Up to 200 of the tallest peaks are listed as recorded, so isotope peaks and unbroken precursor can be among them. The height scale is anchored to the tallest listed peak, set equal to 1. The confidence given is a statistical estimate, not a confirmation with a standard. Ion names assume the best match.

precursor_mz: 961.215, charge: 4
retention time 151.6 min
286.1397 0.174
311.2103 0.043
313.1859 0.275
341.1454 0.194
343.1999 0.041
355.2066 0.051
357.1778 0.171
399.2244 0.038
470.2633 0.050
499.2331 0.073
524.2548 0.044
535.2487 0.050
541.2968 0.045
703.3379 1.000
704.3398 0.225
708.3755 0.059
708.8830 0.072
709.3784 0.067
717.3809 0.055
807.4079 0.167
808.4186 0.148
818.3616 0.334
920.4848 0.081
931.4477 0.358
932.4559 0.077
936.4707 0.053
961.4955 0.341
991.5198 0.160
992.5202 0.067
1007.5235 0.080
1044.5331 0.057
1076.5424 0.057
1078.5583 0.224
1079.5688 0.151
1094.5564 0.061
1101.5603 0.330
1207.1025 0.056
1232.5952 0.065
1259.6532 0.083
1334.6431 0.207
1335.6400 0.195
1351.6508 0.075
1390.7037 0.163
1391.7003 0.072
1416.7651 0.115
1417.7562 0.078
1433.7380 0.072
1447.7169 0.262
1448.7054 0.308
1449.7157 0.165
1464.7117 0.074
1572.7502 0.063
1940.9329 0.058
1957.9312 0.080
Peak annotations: y(5) at 535.2487; y(7) at 703.3379; y(8) at 818.3616; y(9) at 931.4477; y(10) at 1044.5331; y(11) at 1101.5603; y(12) at 1232.5952; y(15) at 1572.7502; b(3) at 313.1859; y(25)-NH3++ at 1351.6508; internal-PEN at 341.1454; internal-PATS at 357.1778; internal-GLLD at 399.2244; internal-PIC[+57.0215]Q at 499.2331; y(7) isotope at 704.3398; y(9) isotope at 932.4559
Best match: NVVPIC[+57.0215]QPSAGVHIVMPGYYSPENMGLLDPATSDGR
Confidence in the match: fairly confident
Modifications: carbamidomethylation on C6
Matched intensity: 44%
Neutral mass: 3840.831 Da
Order taken from the database: N1-V3, P4-S21, P22-N24, P30-A31, T32-R36

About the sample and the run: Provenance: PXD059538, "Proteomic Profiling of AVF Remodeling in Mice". This sample is of Mus musculus origin. The sample: material: inferior vena cava tissue; time: postoperative day 7. Proteolysis: trypsin. The measurements were made on Q Exactive HF.